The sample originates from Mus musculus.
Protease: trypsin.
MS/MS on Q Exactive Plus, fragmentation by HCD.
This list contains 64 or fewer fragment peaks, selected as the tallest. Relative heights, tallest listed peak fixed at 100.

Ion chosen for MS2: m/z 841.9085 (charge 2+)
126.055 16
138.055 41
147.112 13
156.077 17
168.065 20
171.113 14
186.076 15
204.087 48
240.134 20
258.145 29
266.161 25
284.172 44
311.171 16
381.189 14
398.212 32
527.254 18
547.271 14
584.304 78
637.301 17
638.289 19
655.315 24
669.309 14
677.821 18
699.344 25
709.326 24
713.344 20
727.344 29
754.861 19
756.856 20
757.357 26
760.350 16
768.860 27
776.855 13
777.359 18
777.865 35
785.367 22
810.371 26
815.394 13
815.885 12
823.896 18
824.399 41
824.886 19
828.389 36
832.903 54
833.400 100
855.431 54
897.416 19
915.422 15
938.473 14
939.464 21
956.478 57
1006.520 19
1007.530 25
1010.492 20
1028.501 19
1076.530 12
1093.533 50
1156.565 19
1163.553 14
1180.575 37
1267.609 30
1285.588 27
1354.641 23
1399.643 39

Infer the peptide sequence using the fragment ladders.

Precursor record: m/z 841.9085 | charge 2+ | neutral mass 1681.802 Da.

The y series goes from the C-terminus, and its starting value is water plus a proton (19.018):
y1 147.112: +128.094 = K
y2 284.172: +137.060 = H
y3 398.212: +114.040 = N
y4 527.254: +129.042 = E
y5 655.315: +128.061 = Q
y7 855.431: +200.116 = a gap (could be L/I + S, or T + V, in either order)
y8 956.478: +101.047 = T
y9 1093.533: +137.055 = H
y10 1180.575: +87.042 = S
y11 1267.609: +87.034 = S
y12 1354.641: +87.032 = S
Going from the last y ion to the whole peptide (MH+): 328.17 = a gap (residues unknown)

b-ion series, N-terminus onward, starting at 1.007 (a proton):
b2 171.113: +170.106 = a gap (could be A + V, or G + L/I, in either order)
b3 258.145: +87.032 = S
b? 727.344: +469.199 = a gap (residues unknown)
b? 828.389: +101.045 = T
b? 915.422: +87.033 = S
b? 1028.501: +113.079 = L/I
b? 1156.565: +128.064 = Q
b? 1285.588: +129.023 = E
b? 1399.643: +114.055 = N
Remainder from the last b ion to MH+ minus water: 265.16 = a gap (could be H + K, in either order)

Between the cleavages of b 258.145 and y 1354.641, by the precursor mass: 71.03 = A

The steps fix [gap 170.106]SASSSHTSLQENHK, where a mass stands for residues that they leave open. L is written for L/I.

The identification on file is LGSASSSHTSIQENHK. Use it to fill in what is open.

170.106 = LG (calculated 170.106)
Peptide mass: 1681.802 Da (calculated).

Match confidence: almost certain
Peak annotations:
* 147.11 = y1
* 171.11 = b2
* 240.13 = b3-H2O
* 258.15 = b3
* 266.16 = y2-H2O
* 284.17 = y2
* 311.17 = b4-H2O
* 381.19 = y3-NH3
* 398.21 = y3
* 527.25 = y4
* 547.27 = y9^2
* 637.30 = y5-H2O
* 638.29 = y5-NH3
* 655.32 = y5
* 669.31 = y12-NH3^2
* 677.82 = y12^2
* 699.34 = a8
* 709.33 = b8-H2O
* 713.34 = y13^2
* 727.34 = b8
* 756.86 = y14^2
* 757.36 = y14^2 13C
* 760.35 = b15-NH3^2
* 768.86 = b15^2
* 776.86 = y15-NH3^2
* 777.36 = y15-NH3^2 13C
* 785.37 = y15^2
* 810.37 = b9-H2O
* 828.39 = b9
* 832.90 = prec-H2O^2
* 833.40 = prec-NH3^2
* 855.43 = y7
* 897.42 = b10-H2O
* 915.42 = b10
* 938.47 = y8-H2O
* 939.46 = y8-NH3
* 956.48 = y8
* 1010.49 = b11-H2O
* 1028.50 = b11
* 1076.53 = y9-NH3
* 1093.53 = y9
* 1156.57 = b12
* 1163.55 = y10-NH3
* 1180.58 = y10
* 1267.61 = y11
* 1285.59 = b13
* 1354.64 = y12
* 1399.64 = b14